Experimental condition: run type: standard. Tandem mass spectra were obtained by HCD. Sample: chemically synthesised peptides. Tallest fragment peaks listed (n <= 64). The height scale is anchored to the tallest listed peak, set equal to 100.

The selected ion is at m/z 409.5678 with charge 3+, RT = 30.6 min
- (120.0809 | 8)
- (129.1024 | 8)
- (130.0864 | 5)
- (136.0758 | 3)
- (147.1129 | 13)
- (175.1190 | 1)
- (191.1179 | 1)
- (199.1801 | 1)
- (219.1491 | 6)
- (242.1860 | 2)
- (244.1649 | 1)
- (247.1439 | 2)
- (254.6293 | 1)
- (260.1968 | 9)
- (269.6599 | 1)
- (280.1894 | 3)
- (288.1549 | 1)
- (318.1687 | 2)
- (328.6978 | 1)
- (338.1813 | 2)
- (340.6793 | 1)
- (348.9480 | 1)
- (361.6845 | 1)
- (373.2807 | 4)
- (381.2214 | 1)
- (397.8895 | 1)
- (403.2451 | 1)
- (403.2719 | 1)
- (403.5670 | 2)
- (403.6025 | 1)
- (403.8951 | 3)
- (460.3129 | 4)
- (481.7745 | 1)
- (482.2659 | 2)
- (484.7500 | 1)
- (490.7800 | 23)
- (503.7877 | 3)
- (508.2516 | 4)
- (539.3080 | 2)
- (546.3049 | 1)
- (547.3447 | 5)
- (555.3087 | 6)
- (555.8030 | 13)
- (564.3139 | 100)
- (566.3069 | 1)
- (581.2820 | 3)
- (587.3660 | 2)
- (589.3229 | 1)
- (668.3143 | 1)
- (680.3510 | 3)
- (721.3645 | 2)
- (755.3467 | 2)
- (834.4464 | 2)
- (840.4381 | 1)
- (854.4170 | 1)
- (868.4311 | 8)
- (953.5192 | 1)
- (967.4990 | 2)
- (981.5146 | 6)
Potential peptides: {"VFRYNSSLIK": 0.99}
Error: -0.3 ppm | Explained intensity: 80% | Bond coverage: 9 of 9 | Neutral mass: 1225.682 Da
Peak identities: y(1) (147.1129); y(2) (260.1968); y(3) (373.2807); y(4) (460.3129); y(5) (547.3447); y(8)^2+ (490.7800); y(9)^2+ (564.3139); b(2) (247.1439); b(3) (403.2451); b(4) (566.3069); b(5) (680.3510); b(5)^2+ (340.6793); b(7) (854.4170); b(8) (967.4990); y(1)-18 (129.1024); y(1)-17 (130.0864); y(2)-18 (242.1860); y(8)-18^2+ (481.7745); y(8)-17^2+ (482.2659); y(9)-18^2+ (555.3087); y(9)-17^2+ (555.8030); a(2) (219.1491); prec-18^3+ (403.5670); prec-17^3+ (403.8951); int(SSL) (288.1549); int(FRYN) (581.2820); Imm-F (120.0809); Imm-Y (136.0758)